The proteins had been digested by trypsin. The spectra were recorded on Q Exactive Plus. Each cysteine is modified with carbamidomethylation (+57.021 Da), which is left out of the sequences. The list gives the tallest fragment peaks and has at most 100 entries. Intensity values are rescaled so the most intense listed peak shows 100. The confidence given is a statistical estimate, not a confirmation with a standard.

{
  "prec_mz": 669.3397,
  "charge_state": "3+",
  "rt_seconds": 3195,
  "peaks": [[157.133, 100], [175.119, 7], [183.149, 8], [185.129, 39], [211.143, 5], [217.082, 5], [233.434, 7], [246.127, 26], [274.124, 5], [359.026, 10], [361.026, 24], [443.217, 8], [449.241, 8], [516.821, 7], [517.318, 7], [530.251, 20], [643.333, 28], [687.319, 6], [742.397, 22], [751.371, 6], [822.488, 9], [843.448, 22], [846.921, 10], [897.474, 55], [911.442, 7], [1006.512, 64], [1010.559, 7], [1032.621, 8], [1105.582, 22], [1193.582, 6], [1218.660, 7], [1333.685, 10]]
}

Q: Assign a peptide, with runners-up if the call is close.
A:
#1 AIESGNTDLVYTVLSHMR (secure, 99%)

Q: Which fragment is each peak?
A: 157.133 is a2 | 175.119 is y1 | 185.129 is b2 | 217.082 is internal-ES | 443.217 is y3 | 530.251 is y4 | 643.333 is y5 | 742.397 is y6 | 843.448 is y7 | 846.921 is y15²⁺ | 911.442 is y16²⁺ | 1006.512 is y8 | 1105.582 is y9 | 1218.660 is y10 | 1333.685 is y11

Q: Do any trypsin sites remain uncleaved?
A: No missed sites.

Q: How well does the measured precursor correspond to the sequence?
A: That is an error of +1.7 ppm, since the calculated m/z is 669.3386.